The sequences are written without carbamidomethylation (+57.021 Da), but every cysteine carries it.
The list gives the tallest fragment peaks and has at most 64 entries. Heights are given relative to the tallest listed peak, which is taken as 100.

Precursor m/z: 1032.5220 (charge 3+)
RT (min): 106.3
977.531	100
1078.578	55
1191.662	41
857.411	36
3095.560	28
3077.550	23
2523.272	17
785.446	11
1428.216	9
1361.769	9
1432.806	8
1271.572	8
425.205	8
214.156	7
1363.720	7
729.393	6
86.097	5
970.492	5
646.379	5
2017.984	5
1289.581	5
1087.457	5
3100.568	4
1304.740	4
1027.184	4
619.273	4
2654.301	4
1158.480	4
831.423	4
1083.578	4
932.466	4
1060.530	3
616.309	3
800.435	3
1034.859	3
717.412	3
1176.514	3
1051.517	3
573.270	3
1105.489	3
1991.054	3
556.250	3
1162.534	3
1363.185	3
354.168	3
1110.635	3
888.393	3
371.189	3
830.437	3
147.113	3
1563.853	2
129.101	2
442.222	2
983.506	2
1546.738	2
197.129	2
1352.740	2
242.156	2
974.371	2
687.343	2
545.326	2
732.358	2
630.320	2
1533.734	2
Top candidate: QLEAMGCDSIAIKDMAGLLTPYATGELVK
P(correct): 0.99
Competing matches: nothing close
Formula: C134H223N33O44S3 | Error: +1.7 ppm | Explained intensity: 70% | Taxon: Pseudomonas fluorescens | Observed mass: 3094.544 Da | Residues whose order the peaks leave open: Q1-E3, G6-I10, K13-D14, P21-Y22, G25-V28
Interpreted peaks: 86.097 = immonium L/I, 129.101 = y1-H2O, 147.113 = y1, 214.156 = a2, 354.168 = b3-NH3, 371.189 = b3, 425.205 = b4-NH3, 442.222 = b4, 545.326 = y5, 556.250 = b5-NH3, 573.270 = b5, 619.273 = internal PYATGE, 646.379 = y6, 717.412 = y7, 831.423 = y16-NH3++, 974.371 = b9-H2O, 977.531 = y9, 1051.517 = b20-NH3++, 1078.578 = y10, 1087.457 = b10-H2O, 1158.480 = b11-H2O, 1176.514 = b11, 1191.662 = y11, 1271.572 = b12-H2O, 1289.581 = b12, 1304.740 = y12, 1361.769 = y13, 1363.185 = y26++, 1432.806 = y14, 1563.853 = y15, 1991.054 = y19, 2017.984 = b19, 2523.272 = y24, 2654.301 = y25, 3095.560 = precursor

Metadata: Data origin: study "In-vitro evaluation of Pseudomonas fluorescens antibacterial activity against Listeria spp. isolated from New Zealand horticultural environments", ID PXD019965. Taxonomy: Pseudomonas fluorescens. Recorded for this sample: material: cells; medium: BHI broth; time: 24 h growth; extract: whole-cell lysate, tryptic digest. Proteins were proteolysed with trypsin. Tandem mass spectra were obtained on TripleTOF 6600.